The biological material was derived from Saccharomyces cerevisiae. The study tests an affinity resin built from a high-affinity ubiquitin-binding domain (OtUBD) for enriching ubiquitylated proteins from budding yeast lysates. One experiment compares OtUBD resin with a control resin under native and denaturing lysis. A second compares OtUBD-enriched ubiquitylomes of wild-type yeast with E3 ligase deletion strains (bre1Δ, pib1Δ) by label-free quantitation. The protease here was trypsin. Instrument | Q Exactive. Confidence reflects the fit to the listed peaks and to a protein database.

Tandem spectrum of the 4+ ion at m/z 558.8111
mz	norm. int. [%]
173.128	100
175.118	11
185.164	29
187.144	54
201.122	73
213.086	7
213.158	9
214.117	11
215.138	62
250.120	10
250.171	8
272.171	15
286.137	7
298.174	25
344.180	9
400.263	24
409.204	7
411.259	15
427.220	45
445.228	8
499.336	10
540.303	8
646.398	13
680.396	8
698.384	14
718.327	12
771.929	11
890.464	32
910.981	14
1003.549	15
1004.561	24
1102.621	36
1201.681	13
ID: ISIVNYFGHVVLDEFVKPR
ID confidence: 99%
Chemical formula: C106H162N26O27
Theoretical neutral mass: 2231.2103 Da
Error: +2.2 ppm
Bond coverage: 12 of 18
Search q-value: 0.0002
Source protein: RNA exonuclease 4 (REX4, Q08237)
Location: 143-161
Taxon: Saccharomyces cerevisiae
Precursor neutral mass: 2231.215 Da
Peak identities: 173.128 = a2, 201.122 = b2, 1102.621 = y9, 890.464 = y7, 185.164 = int IV-CO, 400.263 = y3, 272.171 = y2, 1003.549 = y8, 698.384 = y12++, 1201.681 = y10, 646.398 = y5, 771.929 = y13++, 175.118 = y1, 214.117 = int VN, 499.336 = y4, 213.158 = int IV, 250.171 = y4++